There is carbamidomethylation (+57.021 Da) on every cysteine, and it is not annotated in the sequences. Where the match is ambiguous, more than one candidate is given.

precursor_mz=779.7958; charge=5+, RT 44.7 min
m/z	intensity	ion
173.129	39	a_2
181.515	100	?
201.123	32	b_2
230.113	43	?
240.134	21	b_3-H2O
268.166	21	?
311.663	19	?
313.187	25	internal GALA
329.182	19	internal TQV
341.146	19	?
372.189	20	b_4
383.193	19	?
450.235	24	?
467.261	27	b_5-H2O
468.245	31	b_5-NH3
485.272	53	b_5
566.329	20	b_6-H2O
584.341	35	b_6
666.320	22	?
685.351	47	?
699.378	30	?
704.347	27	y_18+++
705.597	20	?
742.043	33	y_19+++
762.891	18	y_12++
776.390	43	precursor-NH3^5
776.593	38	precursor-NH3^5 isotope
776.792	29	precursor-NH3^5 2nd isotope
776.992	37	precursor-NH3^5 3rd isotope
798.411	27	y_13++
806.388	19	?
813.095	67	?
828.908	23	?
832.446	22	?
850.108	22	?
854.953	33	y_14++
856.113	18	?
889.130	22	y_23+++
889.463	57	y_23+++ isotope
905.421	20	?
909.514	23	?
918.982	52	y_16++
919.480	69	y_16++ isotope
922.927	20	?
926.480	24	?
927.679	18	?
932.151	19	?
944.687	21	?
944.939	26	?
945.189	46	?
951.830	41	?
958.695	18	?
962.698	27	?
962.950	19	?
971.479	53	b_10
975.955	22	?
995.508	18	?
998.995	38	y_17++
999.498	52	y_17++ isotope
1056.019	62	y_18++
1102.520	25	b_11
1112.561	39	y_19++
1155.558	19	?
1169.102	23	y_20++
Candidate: TVGNIVTGNDMQTQVIINCGALACLHNLLM[Oxidation]TNHKK, 0.90
Mass error: +1.4 ppm
Share of listed intensity explained: 55%
Bonds covered: 15 of 34
Organism: Chlamydomonas reinhardtii
Neutral mass: 3893.943 Da

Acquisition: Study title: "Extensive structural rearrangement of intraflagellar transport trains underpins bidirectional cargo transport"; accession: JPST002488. The biological material was derived from Chlamydomonas reinhardtii. Sample details: strain: CC-4422 (dhc1b-3, mt+); genotype: dhc1b-3 temperature-sensitive dynein-2 heavy chain mutant; material: cilia; treatment: 34 °C for 10 hours, in situ DSSO cross-linking; medium: Tris-acetate-phosphate (TAP); extract: DSSO cross-linked peptides, size exclusion chromatography fraction; fraction: SEC B2. The protease here was trypsin. Recorded on Orbitrap Eclipse.